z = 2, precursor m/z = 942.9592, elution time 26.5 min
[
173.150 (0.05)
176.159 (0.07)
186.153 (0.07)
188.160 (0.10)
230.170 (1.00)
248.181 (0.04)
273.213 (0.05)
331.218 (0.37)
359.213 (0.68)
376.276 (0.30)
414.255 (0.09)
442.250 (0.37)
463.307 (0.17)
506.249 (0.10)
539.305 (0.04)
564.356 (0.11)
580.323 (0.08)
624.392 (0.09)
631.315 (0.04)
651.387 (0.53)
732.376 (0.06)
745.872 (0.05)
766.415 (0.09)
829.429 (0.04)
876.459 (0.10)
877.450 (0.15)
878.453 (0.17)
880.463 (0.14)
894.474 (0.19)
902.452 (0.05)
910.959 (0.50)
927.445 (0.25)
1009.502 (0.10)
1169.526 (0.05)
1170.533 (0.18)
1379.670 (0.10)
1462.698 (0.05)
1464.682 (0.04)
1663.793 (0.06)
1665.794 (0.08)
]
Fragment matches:
  376.276 y1
  463.307 y2
  564.356 y3
  651.387 y4
  766.415 y5
  894.474 y6
  1009.502 y7
  1169.526 y8
  1379.670 y10
  359.213 b1
  506.249 b2
  876.459 y6-H2O
  877.450 y6-NH3
  1462.698 y11-CH4SO
  442.250 b2-CH4SO
  539.305 b3-CH4SO
  927.445 b6-CH4SO
  1170.533 b8-CH4SO
  331.218 a1
  910.959 parent-CH4SO 2+
  230.170 whole tag
  878.453 y6-NH3 13C
Best candidate: [+229.1629]-EM[+15.9949]PLC[+57.0215]DQDSTSK[+229.1629]
Certainty: firm
Next best: none
Modified residues: a TMT 6/10/11-plex tag on the N-terminus, oxidation on M2, carbamidomethylation on C5 and a TMT 6/10/11-plex tag on K12; Molecular formula: C71[13C]8H131N17[15N]2O29S2; Monoisotopic mass: 1883.9011 Da; Precursor mass error: +1.5 ppm; Share of listed intensity explained: 82%; Backbone bonds with an ion: 10 of 11; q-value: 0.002; From protein: Synaptophysin-like protein 2 (Sypl2, O89104); Location: 92-103; Protein's organism: Mus musculus

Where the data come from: The origin of the sample is Mus musculus. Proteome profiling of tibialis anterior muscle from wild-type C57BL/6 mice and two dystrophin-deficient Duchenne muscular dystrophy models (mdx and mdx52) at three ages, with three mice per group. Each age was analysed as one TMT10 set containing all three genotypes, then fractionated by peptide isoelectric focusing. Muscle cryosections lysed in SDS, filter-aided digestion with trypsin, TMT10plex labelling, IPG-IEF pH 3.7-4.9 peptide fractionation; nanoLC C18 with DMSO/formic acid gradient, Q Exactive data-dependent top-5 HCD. Experimental condition: strain: C57BL/6 background; material: tibialis anterior muscle; health: mixed: healthy and Duchenne muscular dystrophy models; time: 80 weeks of age; multiplexed genotypes: wild type, mdx, mdx52 (3 mice each); fraction: IEF fraction 15. Protein cleavage by trypsin. Mass spectrometer Q Exactive, fragmentation HCD.